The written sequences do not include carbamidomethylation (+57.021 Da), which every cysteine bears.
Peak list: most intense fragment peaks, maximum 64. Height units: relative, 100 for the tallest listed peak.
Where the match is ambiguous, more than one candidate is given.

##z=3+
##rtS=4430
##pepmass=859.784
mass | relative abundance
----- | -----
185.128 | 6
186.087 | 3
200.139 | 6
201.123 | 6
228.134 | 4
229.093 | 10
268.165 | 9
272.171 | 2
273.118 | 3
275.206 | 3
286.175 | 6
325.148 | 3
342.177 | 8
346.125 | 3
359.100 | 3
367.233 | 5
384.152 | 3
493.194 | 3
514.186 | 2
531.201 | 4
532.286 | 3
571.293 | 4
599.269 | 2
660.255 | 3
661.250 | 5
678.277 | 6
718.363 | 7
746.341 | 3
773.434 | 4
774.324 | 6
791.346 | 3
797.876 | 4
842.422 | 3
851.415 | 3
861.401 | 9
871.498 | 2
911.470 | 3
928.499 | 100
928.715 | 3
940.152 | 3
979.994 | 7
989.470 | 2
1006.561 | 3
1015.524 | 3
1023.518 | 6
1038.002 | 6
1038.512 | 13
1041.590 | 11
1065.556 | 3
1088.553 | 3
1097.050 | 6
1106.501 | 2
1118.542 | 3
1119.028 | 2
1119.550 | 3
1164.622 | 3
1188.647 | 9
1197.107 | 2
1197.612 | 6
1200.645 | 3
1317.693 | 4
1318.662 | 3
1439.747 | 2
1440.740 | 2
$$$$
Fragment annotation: 275.206: y(2); 1065.556: y(9); 1164.622: y(10); 1439.747: y(12); 979.994: y(17)++; 1023.518: y(18)++; 1097.050: y(19)++; 1197.107: y(21)++; 185.128: b(2); 286.175: b(3); 268.165: b(3)-H2O; 367.233: b(4)-H2O; 1197.612: y(21)++ iso1; 1440.740: y(12) iso1
Proposed peptide: AITVFSPDGHLFQVEYAQEAVKK
Confidence: high
Mods: none
Elemental formula: C119H181N29O35
Cleavages seen: 9 of 22
Neutral mass: 2576.330 Da
Probably mixed in: ANSEEFIPIFANNPR, charge 2, m/z 859.93; its peaks: 186.087: b(2); 272.171: y(2); 273.118: b(3); 531.201: b(5); 571.293: y(5); 718.363: y(6); 928.499: y(8); 1188.647: y(10); 1317.693: y(11)

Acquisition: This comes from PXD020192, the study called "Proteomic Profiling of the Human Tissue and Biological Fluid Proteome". This sample is of Homo sapiens origin. Experimental condition: material: frontal cortex; clinical group: normal. The peptides result from digestion with trypsin. Instrument: Q Exactive HF (fragmentation by HCD).